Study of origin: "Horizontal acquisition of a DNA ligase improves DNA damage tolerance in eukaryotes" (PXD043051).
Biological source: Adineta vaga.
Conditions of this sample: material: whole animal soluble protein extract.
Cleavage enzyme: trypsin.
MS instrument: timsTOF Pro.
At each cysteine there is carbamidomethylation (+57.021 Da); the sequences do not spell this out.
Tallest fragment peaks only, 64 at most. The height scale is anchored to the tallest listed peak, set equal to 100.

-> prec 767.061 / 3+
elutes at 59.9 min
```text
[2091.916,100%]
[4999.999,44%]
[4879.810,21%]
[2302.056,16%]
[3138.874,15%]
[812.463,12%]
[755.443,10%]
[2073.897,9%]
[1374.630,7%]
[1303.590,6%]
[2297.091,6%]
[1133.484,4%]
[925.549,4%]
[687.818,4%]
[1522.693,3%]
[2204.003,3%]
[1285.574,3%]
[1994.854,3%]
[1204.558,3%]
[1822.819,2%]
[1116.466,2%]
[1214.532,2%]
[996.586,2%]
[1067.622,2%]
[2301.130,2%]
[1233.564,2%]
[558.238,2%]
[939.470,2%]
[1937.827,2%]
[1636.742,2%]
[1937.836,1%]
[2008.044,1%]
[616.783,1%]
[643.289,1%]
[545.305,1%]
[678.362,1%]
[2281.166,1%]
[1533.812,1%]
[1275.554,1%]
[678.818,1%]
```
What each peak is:
- y4+, 545.31
- y6+, 755.44
- y7+, 812.46
- y8+, 925.55
- y9+, 996.59
- y10+, 1067.62
- y18+, 2008.04
- b9+, 1133.48
- b10++, 616.78
- b11+, 1303.59
- b12+, 1374.63
- b12++, 687.82
- b9-NH3+, 1116.47
- b9-H2O++, 558.24
- b10-H2O+, 1214.53
- b11-H2O+, 1285.57
- b11-H2O++, 643.29
- b12-H2O++, 678.82
Proposed sequence: QYVYNHCPAVAALGPIEQLR (good)
PTMs: only the fixed ones | Theoretical neutral mass: 2298.1579 Da | Explained intensity: 22% | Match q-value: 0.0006 | Observed mass: 2298.161 Da | Order not shown by the fragments: Q1-Y2, V3-A9, P15-I16, E17-R20